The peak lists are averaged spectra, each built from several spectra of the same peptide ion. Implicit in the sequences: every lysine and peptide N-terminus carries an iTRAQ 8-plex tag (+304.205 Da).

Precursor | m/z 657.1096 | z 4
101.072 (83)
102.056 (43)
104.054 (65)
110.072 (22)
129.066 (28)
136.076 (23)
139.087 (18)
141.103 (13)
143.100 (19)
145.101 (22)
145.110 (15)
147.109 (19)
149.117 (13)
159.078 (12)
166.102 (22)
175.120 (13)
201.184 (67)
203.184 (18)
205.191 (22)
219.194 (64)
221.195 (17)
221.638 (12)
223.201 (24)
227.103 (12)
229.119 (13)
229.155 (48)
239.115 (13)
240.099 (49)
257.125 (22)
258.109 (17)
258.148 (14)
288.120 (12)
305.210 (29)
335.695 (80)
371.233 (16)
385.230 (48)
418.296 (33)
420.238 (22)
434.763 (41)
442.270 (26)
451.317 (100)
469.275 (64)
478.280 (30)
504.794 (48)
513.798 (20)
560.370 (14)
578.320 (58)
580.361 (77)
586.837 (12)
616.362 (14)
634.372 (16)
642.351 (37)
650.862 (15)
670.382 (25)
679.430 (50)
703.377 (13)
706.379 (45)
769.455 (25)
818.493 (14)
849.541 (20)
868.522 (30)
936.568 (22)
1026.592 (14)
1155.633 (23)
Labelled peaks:
mz,ion
451.317,y1
580.361,y2
679.430,y3
849.541,y5
936.568,y6
442.270,b1
221.638,b1²⁺
670.382,b3
335.695,b3²⁺
769.455,b4
385.230,b4²⁺
868.522,b5
434.763,b5²⁺
478.280,b6²⁺
1026.592,b7
513.798,b7²⁺
1155.633,b8
578.320,b8²⁺
642.351,b9²⁺
706.379,b10²⁺
469.275,b6-H2O²⁺
504.794,b7-H2O²⁺
159.078,int. SA
229.119,int. LD
240.099,int. EQ-H2O
257.125,int. QQ
258.109,int. EQ
258.148,int. VSA
288.120,int. SAE
101.072,immonium Q
102.056,immonium E
104.054,immonium M
110.072,immonium H
305.210,cleaved tag
Candidate peptides:
* HLDVVSAEQQMFSGLVEK [0.99]
Modifications: only the fixed ones
Elemental formula: C102[13C]14H189N29[15N]2O35S
Monoisotopic mass: 2624.4093 Da
Share of listed intensity explained: 66%
Source protein: ATP synthase epsilon chain (atpC, P0A6E6)
Position in protein: 6-23
Stretches of unproven order: L2-D3, M11-F12, G14-L15

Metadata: This one is from Escherichia coli. The technique used to fragment the peptides was HCD.